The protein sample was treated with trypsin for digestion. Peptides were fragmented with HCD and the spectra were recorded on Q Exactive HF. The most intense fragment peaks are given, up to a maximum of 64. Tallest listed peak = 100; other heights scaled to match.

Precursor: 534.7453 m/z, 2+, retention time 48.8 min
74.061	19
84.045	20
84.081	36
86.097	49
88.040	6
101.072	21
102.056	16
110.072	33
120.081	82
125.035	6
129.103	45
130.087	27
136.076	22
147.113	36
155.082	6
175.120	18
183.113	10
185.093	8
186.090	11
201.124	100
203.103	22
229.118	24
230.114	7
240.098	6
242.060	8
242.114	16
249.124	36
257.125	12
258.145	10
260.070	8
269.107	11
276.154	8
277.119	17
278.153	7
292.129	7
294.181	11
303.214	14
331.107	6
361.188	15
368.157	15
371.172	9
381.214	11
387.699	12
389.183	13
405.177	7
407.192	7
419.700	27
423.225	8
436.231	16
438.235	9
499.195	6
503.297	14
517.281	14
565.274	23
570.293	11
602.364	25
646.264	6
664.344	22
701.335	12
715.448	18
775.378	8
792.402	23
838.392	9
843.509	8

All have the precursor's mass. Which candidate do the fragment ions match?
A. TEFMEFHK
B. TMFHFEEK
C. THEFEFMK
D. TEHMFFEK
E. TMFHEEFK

Result: D, TEHMFFEK. Matching the b and y ions to the spectrum gives 3 for A, 2 for B, 4 for C, 10 for D and 4 for E.

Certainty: secure
Peak annotations:
147.11	y1 +K
276.15	y2 +E
423.23	y3 +F
570.29	y4 +F
701.34	y5 +M
838.39	y6 +H
419.70	y6(2+)
368.16	b3 +TEH
499.20	b4 +M
646.26	b5 +F
129.10	y1-H2O
130.09	y1-NH3
258.15	y2-H2O
74.06	a1
203.10	a2
84.05	Imm-E-H2O
84.08	Imm-K-NH3
102.06	Imm-E
110.07	Imm-H
120.08	Imm-F